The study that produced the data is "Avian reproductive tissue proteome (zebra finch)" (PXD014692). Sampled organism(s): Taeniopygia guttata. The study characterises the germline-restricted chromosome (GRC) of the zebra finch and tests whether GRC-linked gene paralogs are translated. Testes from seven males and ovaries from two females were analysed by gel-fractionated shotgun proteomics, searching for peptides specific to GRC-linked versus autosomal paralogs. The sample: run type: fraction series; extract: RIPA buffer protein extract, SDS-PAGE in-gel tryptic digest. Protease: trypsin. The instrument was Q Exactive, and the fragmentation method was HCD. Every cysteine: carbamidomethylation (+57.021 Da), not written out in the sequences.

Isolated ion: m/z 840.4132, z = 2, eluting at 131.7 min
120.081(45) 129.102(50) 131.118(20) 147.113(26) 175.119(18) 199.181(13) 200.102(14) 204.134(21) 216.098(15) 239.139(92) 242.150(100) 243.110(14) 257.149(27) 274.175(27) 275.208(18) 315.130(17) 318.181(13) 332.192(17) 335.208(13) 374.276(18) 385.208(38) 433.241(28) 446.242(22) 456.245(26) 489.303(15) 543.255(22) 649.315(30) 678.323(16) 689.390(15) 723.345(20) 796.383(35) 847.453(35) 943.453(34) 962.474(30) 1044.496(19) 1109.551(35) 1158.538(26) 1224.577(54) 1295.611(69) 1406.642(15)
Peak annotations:
y1 +K 147.11
y2 +K 275.21
y3 +V 374.28
y4 +D 489.30
y8 847.45
y9 +D 962.47
y10 +F 1109.55
y11 +D 1224.58
y12 +A 1295.61
b2 +(+42.01)-TL 257.15
b3 +Q 385.21
b4 +A 456.25
y1-H2O 129.10
y13-NH3 1406.64
b2-H2O 239.14
int(QA) 200.10
int(LQ) 242.15
int(QAD) 315.13
imm(F) 120.08
Suggested sequence: (+42.01)-TLQADFDSAAEDVKK
Probability: 0.99
Close rivals: none close
Chemical formula: C72H114N18O28
Precursor error: +4.1 ppm
Matched intensity: 62%
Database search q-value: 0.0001
Source protein: Putative acyl-Coenzyme A binding domain containing 7 (B5FYA7)
Taxon: Taeniopygia guttata
Order not shown by the fragments: T1-L2, S8-E11